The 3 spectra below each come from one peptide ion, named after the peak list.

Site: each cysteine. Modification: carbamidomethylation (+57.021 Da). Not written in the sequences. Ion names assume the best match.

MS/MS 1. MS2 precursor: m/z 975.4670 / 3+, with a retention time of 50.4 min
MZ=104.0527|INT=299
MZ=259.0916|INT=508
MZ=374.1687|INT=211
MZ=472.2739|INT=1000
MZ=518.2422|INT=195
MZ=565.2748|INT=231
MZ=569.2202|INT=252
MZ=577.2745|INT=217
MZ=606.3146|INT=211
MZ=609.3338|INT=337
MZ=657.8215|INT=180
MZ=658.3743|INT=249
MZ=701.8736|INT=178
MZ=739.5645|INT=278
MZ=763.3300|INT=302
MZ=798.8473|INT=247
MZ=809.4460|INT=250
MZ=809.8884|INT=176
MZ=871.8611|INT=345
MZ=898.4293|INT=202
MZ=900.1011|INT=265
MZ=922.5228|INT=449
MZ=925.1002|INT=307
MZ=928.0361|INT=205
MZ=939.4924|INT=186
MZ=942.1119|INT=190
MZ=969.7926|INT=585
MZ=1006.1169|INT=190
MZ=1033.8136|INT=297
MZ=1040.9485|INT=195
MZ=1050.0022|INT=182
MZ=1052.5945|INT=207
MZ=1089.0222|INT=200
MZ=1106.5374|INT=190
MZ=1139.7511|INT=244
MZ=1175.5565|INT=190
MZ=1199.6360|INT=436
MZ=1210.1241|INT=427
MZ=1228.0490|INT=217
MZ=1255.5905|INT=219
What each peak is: {"y4+": 472.2739, "y5+": 609.3338, "y7+": 809.4460, "y8+": 922.5228, "y10+": 1199.6360, "y17++": 1050.0022, "y18++": 1106.5374, "precursor-NH3+++": 969.7926, "int(EYFE)": 569.2202, "immonium M": 104.0527}
Hits:
#1 TMETLHLEYFEEAMNYLLSHPEVK [0.90]

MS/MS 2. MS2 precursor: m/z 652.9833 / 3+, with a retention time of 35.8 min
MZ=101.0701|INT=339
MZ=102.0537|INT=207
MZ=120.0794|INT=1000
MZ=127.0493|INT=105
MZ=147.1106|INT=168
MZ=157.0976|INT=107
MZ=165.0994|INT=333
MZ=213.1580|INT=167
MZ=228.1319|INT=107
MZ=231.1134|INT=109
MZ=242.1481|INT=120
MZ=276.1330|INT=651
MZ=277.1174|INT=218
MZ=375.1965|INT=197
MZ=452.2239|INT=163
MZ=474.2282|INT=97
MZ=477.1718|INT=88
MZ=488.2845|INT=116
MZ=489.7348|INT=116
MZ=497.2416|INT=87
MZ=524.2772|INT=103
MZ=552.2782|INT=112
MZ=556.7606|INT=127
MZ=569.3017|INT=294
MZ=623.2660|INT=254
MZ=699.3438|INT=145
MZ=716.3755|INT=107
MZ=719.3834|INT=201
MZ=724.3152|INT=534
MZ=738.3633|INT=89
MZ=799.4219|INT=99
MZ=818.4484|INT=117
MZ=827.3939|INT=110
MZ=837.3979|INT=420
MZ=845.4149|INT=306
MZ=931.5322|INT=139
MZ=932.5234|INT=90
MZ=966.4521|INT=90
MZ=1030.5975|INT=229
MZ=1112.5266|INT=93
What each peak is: {"y1+": 147.1106, "y5+": 623.2660, "y6+": 724.3152, "y7+": 837.3979, "y9+": 1112.5266, "y9++": 556.7606, "b5+": 569.3017, "b6+": 716.3755, "b7+": 845.4149, "y8-H2O++": 474.2282, "b4-H2O+": 452.2239, "b5-NH3+": 552.2782, "b6-NH3+": 699.3438, "b7-H2O+": 827.3939, "a1+": 101.0701, "int(VQ)": 228.1319, "int(QL)": 242.1481, "int(FQ)": 276.1330, "int(FE)": 277.1174, "immonium E": 102.0537, "immonium F": 120.0794}
Hits:
#1 QNVQVFEFQLTSEEMK [0.90]

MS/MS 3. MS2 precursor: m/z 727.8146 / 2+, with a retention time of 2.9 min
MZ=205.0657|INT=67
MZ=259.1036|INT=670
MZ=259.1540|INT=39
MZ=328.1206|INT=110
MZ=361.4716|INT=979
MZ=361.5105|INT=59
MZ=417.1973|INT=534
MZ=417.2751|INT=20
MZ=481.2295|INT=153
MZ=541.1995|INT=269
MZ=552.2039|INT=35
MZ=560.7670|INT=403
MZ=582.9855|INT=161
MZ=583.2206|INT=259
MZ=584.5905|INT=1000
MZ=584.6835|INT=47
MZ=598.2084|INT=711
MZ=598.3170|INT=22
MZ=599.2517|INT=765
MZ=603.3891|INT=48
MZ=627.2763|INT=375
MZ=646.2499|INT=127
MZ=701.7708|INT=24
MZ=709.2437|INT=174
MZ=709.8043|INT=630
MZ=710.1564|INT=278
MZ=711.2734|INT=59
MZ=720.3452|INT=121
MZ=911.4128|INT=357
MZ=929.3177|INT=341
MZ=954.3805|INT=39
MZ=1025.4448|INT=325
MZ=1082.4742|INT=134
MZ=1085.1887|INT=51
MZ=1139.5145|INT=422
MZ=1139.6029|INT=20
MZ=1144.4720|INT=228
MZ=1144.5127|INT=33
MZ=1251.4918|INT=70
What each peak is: {"y4+": 481.2295, "y9+": 911.4128, "y11+": 1025.4448, "y12+": 1082.4742, "y13+": 1139.5145, "y15++": 627.2763, "b4+": 259.1036, "b16+": 1251.4918, "b10-H2O+": 583.2206, "b11-H2O+": 711.2734}
Hits:
#1 GSGGGGGGGGQGSTNYGK [0.90]

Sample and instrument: Species of origin: Homo sapiens. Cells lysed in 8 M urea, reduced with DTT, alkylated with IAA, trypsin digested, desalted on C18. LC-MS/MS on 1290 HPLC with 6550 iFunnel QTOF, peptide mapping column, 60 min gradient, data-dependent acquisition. Sample details: strain: HepaRG; material: differentiated HepaRG cells; genotype: vector control. Digestion enzyme: trypsin. Instrument for these spectra: 6550 iFunnel Q-TOF LC/MS.